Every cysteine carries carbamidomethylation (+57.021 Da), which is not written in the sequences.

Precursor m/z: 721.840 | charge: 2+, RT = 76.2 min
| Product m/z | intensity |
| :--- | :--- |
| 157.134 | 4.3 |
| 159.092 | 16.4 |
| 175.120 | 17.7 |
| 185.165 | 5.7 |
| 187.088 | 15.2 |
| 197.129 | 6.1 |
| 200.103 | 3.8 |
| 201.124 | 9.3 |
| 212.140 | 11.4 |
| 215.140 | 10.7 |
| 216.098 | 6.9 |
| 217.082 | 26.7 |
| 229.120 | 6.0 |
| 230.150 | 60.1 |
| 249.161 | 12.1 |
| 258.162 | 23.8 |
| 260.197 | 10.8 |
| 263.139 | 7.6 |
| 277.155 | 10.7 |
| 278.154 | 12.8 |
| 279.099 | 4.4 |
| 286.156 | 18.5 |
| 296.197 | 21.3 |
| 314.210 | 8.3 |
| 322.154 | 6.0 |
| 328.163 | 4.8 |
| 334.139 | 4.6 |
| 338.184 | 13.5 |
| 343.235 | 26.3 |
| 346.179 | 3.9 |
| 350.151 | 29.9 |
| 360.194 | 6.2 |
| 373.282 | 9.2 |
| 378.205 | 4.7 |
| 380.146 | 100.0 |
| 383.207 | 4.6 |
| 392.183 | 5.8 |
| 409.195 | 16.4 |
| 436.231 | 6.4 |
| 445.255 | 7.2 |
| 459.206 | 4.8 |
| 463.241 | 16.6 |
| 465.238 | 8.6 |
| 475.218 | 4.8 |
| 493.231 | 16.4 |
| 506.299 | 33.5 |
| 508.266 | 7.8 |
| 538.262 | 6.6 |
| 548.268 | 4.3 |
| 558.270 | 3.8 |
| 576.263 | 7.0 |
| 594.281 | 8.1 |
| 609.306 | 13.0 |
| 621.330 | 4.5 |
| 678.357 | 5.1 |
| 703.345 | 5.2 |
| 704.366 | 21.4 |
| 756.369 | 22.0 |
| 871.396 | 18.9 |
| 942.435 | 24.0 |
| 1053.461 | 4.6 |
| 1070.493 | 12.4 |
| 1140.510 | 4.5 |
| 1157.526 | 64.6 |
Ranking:
1) VWSQADFAAEYR (confidence 0.99)
Formula: C66H91N17O20 | Theoretical neutral mass: 1441.6626 Da | Bonds covered: 9 of 11 | Organism: Bombyx mori | Observed mass: 1441.665 Da
Matched peaks: imm(W) = 159.092 | y1 = 175.120 | a2 = 258.162 | b2 = 286.156 | int(ADF) = 334.139 | y2 = 338.184 | y4 = 538.262 | y5 = 609.306 | y6 = 756.369 | y7 = 871.396 | y8 = 942.435 | y9-17 = 1053.461 | y9 = 1070.493 | y10-17 = 1140.510 | y10 = 1157.526

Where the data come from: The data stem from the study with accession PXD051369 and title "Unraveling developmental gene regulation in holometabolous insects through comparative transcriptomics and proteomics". The sample derives from Bombyx mori. Conditions of this sample: material: whole animal; time: pupa, day 3 post-pupation; stage: pupa. The proteins were cleaved with trypsin. Fragment spectra were generated by HCD and measured on Orbitrap Exploris 480.